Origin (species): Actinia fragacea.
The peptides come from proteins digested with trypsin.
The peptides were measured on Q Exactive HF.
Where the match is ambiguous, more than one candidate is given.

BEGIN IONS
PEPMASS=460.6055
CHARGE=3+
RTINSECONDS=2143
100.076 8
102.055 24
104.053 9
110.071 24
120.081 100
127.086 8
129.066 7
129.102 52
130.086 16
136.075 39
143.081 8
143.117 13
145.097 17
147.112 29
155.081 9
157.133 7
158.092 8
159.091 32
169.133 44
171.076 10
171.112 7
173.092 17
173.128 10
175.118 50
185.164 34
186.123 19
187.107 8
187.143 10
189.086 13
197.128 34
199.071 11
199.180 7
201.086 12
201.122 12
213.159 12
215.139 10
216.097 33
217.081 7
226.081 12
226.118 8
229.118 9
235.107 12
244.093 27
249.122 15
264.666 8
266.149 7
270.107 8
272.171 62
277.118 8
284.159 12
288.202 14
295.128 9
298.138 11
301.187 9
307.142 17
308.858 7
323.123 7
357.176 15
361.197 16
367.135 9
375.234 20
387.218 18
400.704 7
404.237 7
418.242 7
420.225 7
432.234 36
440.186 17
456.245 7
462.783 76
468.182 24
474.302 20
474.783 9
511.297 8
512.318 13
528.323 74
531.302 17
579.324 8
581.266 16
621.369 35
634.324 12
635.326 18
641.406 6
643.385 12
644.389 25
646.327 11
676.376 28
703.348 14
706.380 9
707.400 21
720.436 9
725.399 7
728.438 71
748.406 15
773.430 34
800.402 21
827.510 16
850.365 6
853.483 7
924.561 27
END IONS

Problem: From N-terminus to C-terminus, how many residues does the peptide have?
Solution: Residues: 12.

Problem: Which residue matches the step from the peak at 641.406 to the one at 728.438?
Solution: The interval measures 87.032 and matches serine (S), residue mass 87.032.

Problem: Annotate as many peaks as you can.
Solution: 102.055 imm E; 158.092 y1-NH3; 175.118 y1; 216.097 a2; 226.081 b2-H2O; 244.093 b2; 264.666 y4 2+; 266.149 PVS-H2O internal; 284.159 PVS internal; 357.176 b3; 456.245 b4; 462.783 y8 2+; 511.297 y4-NH3; 512.318 y9 2+; 528.323 y4; 641.406 y5; 728.438 y6; 827.510 y7; 924.561 y8

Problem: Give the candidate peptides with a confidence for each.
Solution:
- NEIVPVSIPQKR, probability 0.99
Apparently also in the isolation window: TDNHIPGDVAWR (3+), giving 217.081 b2; 361.197 y2; 432.234 y3; 468.182 b4; 531.302 y4; 581.266 b5; 646.327 y5; 703.348 y6; 800.402 y7; 850.365 b8